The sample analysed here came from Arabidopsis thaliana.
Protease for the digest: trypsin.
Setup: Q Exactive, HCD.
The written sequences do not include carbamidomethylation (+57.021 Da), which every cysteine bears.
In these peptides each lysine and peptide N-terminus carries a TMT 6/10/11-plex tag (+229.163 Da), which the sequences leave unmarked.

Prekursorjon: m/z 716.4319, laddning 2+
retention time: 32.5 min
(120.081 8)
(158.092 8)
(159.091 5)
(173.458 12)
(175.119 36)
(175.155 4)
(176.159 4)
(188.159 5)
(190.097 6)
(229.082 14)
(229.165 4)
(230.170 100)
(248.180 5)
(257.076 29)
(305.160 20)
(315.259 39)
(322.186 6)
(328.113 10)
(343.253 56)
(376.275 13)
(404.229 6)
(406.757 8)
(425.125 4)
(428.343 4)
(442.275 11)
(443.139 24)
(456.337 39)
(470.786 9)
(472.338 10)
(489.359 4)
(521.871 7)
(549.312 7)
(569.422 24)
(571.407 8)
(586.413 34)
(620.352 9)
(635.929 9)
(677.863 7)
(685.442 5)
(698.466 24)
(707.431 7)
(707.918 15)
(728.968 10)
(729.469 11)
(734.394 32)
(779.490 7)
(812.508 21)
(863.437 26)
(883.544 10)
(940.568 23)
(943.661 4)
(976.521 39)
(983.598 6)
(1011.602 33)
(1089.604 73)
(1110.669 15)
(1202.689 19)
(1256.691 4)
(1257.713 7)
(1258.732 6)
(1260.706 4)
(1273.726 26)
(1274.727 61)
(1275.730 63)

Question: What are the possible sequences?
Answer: ILLENAGAVFR, 0.99

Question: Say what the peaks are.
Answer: [(120.081, "imm. F"), (158.092, "y1-17"), (175.119, "y1"), (230.170, "whole tag"), (305.160, "y2-17"), (315.259, "a1"), (322.186, "y2"), (343.253, "b1"), (404.229, "y3-17"), (428.343, "a2"), (456.337, "b2"), (549.312, "y5"), (569.422, "b3"), (620.352, "y6"), (698.466, "b4"), (707.431, "prec-18^2"), (707.918, "prec-17^2"), (734.394, "y7"), (812.508, "b5"), (863.437, "y8"), (883.544, "b6"), (940.568, "b7"), (976.521, "y9"), (1011.602, "b8"), (1089.604, "y10"), (1110.669, "b9")]

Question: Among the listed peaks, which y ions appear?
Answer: y1, y2, y5, y6, y7, y8, y9 and y10.

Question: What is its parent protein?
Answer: Brefeldin A-inhibited guanine nucleotide-exchange protein 2 (BIG2, Q9LZX8), residues 387 to 397 (other genes whose proteins hold it: 8).